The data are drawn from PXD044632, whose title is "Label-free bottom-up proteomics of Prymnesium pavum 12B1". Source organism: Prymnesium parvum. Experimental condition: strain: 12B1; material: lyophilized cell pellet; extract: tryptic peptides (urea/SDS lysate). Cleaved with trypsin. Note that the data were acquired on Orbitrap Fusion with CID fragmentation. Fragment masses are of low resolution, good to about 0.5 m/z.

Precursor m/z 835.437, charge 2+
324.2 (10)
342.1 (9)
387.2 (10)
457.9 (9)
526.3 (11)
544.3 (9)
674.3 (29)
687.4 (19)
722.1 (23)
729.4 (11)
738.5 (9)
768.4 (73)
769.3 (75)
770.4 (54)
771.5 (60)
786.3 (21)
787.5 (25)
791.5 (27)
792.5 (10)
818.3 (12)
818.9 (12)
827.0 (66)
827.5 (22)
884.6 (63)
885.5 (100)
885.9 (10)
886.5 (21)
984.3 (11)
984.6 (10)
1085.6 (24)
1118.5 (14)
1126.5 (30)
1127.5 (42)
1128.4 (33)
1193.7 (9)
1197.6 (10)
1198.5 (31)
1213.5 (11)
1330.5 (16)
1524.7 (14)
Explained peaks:
884.6  y8
387.2  b4
687.4  b7 +AQT
786.3  b8 +V
768.4  b8-H2O
769.3  b8-NH3
Candidates, best first:
1) (ac)-SSLGAQTVNPNAEVLK (high, 90%)
Bonds covered: 3 of 15
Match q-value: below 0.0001
Taxon: Prymnesium parvum